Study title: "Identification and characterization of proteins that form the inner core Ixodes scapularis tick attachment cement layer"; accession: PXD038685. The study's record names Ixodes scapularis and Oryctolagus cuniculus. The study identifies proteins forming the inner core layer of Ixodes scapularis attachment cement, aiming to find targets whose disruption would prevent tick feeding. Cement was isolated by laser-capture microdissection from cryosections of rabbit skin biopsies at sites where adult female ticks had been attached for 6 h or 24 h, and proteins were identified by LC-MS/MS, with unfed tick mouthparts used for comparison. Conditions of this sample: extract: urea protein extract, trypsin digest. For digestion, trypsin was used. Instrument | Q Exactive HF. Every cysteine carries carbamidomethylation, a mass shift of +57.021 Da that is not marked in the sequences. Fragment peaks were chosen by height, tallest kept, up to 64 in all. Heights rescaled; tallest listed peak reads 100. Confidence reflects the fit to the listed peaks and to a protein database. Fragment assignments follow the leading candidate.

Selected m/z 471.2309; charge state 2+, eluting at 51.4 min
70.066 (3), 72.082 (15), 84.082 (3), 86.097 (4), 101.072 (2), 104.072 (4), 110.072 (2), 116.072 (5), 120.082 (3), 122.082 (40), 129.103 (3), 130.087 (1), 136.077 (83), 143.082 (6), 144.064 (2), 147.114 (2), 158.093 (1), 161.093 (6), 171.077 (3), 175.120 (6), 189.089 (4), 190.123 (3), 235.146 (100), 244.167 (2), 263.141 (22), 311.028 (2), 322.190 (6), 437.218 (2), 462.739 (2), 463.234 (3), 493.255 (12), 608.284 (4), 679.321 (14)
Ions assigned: 72.082 [immonium V], 120.082 [immonium F], 136.077 [immonium Y], 158.093 [y1-NH3], 175.120 [y1], 235.146 [a2], 263.141 [b2], 322.190 [y2], 493.255 [y5], 608.284 [y6], 679.321 [y7]
Ranked matches:
1) YVADGGGFR	99%
PTMs: none
Calculated monoisotopic mass: 940.4403 Da
Precursor error: +7.4 ppm
Intensity explained: 72%
Cleavages seen: 5 of 8
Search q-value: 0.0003
Protein match: Cuticular protein, putative (IscW_ISCW019775, B7PWU2)
Position in protein: 26-34
Measured neutral mass: 940.447 Da
Order taken from the database: Y1-V2